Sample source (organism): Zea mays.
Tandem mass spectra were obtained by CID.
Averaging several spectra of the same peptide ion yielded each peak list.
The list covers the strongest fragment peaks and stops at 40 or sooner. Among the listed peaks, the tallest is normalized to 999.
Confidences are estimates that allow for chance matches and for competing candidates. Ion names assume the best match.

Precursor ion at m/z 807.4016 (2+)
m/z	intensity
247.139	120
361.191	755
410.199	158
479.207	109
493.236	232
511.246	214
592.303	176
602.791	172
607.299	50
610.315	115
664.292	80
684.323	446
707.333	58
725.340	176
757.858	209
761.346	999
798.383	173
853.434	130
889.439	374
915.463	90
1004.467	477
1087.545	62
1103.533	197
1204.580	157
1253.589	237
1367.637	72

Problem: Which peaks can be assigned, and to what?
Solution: 761.346 y(6), 361.191 y(2), 1004.467 y(8), 684.323 y(11)++, 889.439 y(7), 1253.589 b(11), 493.236 b(4)-H2O, 511.246 b(4), 757.858 y(12)++, 1103.533 y(9), 592.303 b(5)-H2O, 725.340 b(6), 798.383 parent-H2O++, 602.791 y(10)++, 410.199 b(3), 1204.580 y(10), 853.434 b(7), 247.139 b(2), 610.315 b(5), 479.207 int. YTVD, 664.292 y(5), 1367.637 y(11), 707.333 b(6)-H2O

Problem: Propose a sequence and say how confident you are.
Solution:
1. VFYTVDKPSTDWR 0.99

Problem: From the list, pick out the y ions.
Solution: y2, y5, y6, y7, y8, y9, y10, y11 and y12.

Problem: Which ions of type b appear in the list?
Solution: b2, b3, b4, b5, b6, b7 and b11.

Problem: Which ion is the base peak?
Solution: m/z 761.346 is y(6): the last 6 residues (PSTDWR), charge 1+.

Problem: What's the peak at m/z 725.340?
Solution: m/z 725.340 is labelled b(6), which refers to the first 6 residues (VFYTVD), charge 1+.